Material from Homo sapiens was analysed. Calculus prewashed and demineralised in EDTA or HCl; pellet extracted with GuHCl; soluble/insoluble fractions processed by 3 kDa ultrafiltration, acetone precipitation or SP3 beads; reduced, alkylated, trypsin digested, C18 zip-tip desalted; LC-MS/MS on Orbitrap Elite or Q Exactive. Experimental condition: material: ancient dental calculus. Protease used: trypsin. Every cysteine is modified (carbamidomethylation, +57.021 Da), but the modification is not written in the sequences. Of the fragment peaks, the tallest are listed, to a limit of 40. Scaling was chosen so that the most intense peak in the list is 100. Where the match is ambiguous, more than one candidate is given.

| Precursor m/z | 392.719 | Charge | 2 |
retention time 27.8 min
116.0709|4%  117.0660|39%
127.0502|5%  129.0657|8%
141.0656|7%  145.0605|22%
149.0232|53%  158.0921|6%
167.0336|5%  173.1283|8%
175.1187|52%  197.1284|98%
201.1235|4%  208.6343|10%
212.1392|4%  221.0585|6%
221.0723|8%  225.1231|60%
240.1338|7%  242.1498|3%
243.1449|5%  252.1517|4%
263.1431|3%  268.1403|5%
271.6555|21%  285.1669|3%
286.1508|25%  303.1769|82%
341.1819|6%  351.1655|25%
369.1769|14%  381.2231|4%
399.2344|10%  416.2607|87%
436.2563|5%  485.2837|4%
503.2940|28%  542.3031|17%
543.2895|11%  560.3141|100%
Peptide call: [-17.0265]-QLGSLQR - very high, 99%
Modified residues: cyclisation to pyroglutamate on the N-terminus
Monoisotopic mass: 783.4239 Da
Share of listed intensity explained: 85%
Backbone bonds with an ion: 5 of 6
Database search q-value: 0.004
Protein's organism: Homo sapiens
Observed mass: 783.423 Da
Residues the ladder does not order: Q1-L2
What each peak is: 117.0660 -> int GS-CO, 127.0502 -> int GS-H2O, 145.0605 -> int GS, 158.0921 -> y1-NH3, 173.1283 -> int SL-CO, 175.1187 -> y1, 197.1284 -> a2, 201.1235 -> int SL, 225.1231 -> b2, 242.1498 -> int LQ, 243.1449 -> y4-H2O^2+, 252.1517 -> y4^2+, 271.6555 -> y5-H2O^2+, 285.1669 -> y2-H2O, 286.1508 -> y2-NH3, 303.1769 -> y2, 341.1819 -> a4, 351.1655 -> b4-H2O, 369.1769 -> b4, 399.2344 -> y3-NH3, 416.2607 -> y3, 485.2837 -> y4-H2O, 503.2940 -> y4, 542.3031 -> y5-H2O, 543.2895 -> y5-NH3, 560.3141 -> y5